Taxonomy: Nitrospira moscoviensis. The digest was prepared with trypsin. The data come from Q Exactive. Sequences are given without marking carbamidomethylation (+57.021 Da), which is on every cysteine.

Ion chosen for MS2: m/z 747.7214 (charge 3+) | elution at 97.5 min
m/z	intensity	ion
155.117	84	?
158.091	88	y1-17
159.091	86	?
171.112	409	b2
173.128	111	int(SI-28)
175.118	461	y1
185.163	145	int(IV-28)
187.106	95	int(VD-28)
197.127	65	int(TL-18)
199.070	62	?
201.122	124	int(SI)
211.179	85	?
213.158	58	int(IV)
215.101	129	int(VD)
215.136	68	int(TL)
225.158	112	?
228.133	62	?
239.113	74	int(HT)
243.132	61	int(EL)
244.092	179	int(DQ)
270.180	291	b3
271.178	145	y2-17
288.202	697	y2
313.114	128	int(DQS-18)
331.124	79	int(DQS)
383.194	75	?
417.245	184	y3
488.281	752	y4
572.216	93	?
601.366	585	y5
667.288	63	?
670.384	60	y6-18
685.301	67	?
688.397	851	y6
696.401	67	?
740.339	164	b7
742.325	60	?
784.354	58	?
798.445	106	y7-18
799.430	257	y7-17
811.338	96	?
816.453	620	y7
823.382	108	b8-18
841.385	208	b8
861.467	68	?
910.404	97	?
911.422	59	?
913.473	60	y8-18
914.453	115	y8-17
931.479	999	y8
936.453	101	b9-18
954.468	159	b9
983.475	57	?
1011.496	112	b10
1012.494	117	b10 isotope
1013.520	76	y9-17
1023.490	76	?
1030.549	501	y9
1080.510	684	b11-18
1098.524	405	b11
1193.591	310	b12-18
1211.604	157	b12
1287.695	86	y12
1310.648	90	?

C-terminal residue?
It is arginine (R).

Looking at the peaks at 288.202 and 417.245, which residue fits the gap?
The difference is 129.043, which corresponds to glutamate (E), residue mass 129.043.

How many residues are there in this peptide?
It has 21 residues.

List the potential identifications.
* GIVMSDHTLGSIVDQSIAELR, confident, 99%

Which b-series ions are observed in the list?
b2, b3, b7, b8, b9, b10, b11 and b12.

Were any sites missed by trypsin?
No.

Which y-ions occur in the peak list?
y1, y2, y3, y4, y5, y6, y7, y8, y9 and y12.